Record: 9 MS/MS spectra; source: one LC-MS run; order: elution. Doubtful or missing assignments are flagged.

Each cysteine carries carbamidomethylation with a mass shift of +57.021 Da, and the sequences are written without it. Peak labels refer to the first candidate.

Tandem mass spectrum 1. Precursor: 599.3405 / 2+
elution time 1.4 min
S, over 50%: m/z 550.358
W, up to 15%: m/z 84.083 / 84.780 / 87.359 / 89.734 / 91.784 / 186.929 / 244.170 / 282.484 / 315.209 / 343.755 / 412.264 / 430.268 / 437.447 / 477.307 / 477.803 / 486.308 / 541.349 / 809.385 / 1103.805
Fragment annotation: -
Interpretation: unassigned
Measured neutral mass: 1196.666 Da

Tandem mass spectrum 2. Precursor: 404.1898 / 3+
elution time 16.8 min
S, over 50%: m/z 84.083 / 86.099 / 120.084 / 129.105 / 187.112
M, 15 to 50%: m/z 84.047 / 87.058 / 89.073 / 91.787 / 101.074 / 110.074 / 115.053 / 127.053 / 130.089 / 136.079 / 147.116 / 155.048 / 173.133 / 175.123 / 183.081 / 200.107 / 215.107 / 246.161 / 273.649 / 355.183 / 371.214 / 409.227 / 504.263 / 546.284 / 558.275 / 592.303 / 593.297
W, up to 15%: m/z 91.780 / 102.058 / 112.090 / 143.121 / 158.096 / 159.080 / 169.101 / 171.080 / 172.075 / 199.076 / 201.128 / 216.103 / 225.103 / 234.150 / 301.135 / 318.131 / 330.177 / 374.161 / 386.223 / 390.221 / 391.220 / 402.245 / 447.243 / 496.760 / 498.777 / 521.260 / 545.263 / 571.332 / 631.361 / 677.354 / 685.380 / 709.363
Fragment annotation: -
Interpretation: not identified
Measured neutral mass: 1209.548 Da

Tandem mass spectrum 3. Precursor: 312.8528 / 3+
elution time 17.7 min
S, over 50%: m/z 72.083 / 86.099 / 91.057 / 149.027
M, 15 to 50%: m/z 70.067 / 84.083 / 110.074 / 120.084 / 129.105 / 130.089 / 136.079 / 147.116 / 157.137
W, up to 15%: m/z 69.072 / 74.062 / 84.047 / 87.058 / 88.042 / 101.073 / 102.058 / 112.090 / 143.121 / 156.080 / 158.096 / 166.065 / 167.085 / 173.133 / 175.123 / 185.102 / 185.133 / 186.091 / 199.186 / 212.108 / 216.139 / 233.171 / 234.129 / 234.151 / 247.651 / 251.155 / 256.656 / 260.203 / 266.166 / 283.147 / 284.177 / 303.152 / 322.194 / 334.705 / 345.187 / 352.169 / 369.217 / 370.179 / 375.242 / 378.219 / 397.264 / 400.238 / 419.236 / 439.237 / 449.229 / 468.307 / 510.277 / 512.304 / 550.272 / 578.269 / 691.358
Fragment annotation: -
Interpretation: unidentified
Measured neutral mass: 935.537 Da

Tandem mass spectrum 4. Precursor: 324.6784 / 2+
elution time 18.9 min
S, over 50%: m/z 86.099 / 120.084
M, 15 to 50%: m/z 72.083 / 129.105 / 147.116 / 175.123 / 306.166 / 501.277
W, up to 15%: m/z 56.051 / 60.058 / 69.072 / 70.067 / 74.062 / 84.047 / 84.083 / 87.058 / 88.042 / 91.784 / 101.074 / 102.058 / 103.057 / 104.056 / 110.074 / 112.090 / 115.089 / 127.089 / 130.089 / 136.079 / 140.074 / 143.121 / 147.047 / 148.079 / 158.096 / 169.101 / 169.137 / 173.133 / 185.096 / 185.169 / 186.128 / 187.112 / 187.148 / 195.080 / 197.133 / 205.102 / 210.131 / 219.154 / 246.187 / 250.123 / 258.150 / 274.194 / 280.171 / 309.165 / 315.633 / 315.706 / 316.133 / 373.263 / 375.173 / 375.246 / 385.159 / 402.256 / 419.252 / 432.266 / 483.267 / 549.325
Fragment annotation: -
Interpretation: unknown
Measured neutral mass: 647.342 Da

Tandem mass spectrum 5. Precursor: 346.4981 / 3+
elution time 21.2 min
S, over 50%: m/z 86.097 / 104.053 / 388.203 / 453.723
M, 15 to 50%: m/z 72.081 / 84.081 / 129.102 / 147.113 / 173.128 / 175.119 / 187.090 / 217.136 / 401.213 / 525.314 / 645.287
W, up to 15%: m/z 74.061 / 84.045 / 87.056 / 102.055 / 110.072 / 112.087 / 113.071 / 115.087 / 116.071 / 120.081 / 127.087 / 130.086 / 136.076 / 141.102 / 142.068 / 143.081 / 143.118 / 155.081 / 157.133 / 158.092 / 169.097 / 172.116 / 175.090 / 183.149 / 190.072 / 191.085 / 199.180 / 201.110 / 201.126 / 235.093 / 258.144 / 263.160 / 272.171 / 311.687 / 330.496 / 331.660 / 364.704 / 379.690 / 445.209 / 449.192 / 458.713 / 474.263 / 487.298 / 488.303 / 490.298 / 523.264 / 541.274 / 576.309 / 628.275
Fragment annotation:
* 175.119 = y1 +R
* 449.192 = y3 +CN
* 331.660 = y5^2 +GR
* 388.203 = y6^2 +I
* 453.723 = y7^2 +M
* 158.092 = y1-NH3
* 645.287 = y5-NH3
* 379.690 = y6-NH3^2
* 445.209 = y7-NH3^2
* 235.093 = a2
* 86.097 = imm. L/I
* 87.056 = imm. N
* 104.053 = imm. M
* 112.087 = imm. R-NH3
Interpretation: MMIGRCNR
Match probability: 90%
Modifications: only the fixed ones; Chemical formula: C39H72N16O11S3; Share of listed intensity explained: 49%; Measured neutral mass: 1036.472 Da

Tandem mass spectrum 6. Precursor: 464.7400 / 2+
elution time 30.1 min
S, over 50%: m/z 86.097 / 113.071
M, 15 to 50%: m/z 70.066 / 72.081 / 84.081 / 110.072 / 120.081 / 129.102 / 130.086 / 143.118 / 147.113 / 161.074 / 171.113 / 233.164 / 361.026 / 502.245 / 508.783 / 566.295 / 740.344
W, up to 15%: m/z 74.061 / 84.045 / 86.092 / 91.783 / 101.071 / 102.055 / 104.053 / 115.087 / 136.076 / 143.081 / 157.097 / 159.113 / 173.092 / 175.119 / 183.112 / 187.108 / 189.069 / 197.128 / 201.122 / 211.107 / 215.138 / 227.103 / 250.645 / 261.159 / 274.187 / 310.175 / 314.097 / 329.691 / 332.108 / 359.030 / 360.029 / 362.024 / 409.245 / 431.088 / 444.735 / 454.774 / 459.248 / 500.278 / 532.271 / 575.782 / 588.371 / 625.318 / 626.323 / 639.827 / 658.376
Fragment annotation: -
Interpretation: not identified
Measured neutral mass: 927.465 Da

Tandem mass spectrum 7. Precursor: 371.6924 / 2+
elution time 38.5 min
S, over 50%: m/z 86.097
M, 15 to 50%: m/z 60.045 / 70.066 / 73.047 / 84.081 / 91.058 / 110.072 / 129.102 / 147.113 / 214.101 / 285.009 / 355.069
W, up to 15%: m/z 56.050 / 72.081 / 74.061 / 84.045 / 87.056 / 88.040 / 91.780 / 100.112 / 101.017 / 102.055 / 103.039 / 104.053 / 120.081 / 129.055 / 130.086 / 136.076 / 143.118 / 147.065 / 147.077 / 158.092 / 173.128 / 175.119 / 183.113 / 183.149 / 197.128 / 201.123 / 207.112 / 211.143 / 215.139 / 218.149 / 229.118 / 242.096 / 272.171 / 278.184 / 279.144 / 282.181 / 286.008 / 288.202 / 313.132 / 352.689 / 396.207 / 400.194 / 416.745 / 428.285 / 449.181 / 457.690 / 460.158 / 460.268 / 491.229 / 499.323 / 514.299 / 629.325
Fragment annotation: -
Interpretation: not identified
Measured neutral mass: 741.370 Da

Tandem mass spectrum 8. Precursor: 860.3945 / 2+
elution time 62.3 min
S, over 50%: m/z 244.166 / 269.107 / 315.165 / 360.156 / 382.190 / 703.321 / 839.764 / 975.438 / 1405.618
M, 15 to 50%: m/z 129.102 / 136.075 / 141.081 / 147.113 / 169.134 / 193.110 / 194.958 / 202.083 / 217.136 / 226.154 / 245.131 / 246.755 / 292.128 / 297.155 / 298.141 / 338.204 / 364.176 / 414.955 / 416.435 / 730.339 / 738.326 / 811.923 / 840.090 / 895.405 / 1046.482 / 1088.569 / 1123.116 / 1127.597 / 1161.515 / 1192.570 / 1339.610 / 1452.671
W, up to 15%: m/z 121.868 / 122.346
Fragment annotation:
* 147.113 = y1 +K
* 975.438 = y9
* 1046.482 = y10 +A
* 1161.515 = y11 +D
* 1405.618 = y13 +PF
* 703.321 = y13^2
* 202.083 = b2 +NS
* 315.165 = b3 +L
* 129.102 = y1-H2O
* 297.155 = b3-H2O
* 298.141 = b3-NH3
* 360.156 = int(PFD)
Interpretation: NSLPFDAPDSSQEGQK
Match probability: 90%
Modifications: none; Chemical formula: C72H110N20O29; Share of listed intensity explained: 35%; Measured neutral mass: 1718.774 Da

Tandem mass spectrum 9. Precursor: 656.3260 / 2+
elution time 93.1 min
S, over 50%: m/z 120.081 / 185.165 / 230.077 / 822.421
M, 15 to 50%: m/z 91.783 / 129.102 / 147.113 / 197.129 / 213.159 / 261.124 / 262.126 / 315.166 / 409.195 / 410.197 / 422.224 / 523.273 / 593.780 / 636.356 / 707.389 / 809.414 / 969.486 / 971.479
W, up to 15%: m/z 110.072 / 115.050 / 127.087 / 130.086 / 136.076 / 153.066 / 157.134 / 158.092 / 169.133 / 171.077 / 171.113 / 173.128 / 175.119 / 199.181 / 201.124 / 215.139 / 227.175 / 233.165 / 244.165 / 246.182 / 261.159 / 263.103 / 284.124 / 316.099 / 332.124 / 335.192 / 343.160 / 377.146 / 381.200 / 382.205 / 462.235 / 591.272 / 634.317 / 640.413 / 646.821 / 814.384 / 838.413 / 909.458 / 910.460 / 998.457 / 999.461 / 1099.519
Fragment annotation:
* 147.113 = y1 +K
* 335.192 = y3 +TS
* 422.224 = y4 +S
* 523.273 = y5 +T
* 636.356 = y6 +I
* 707.389 = y7 +A
* 822.421 = y8 +D
* 969.486 = y9 +F
* 115.050 = b2 +GG
* 230.077 = b3 +D
* 343.160 = b4 +L
* 129.102 = y1-H2O
* 130.086 = y1-NH3
* 315.166 = a4
* 120.081 = imm. F
Interpretation: GGDLFDAITSTSK
Match probability: 98%
Modifications: none; Chemical formula: C56H90N14O22; Share of listed intensity explained: 43%; Measured neutral mass: 1310.637 Da

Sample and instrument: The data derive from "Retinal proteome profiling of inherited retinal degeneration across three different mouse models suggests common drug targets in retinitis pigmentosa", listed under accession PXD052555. In terms of species, the sample is from Mus musculus. Retinal proteomes of inherited retinal degeneration mouse models were compared with age- and sex-matched wild-type mice to find shared disease pathways and possible drug targets in retinitis pigmentosa. This set holds the rd10 cohort reared in darkness to postnatal day 28, then moved to cyclic light and sampled at postnatal day 38, with 6 rd10 and 6 wild-type retinas analysed by data-dependent acquisition. The sample: material: retina; genotype: wild type; health: healthy; time: postnatal day 38; setting: dark rearing to postnatal day 28, then cyclic light rearing for 9 days; sex: female. The digesting enzyme was trypsin. Instrument = Q Exactive; fragmentation = HCD.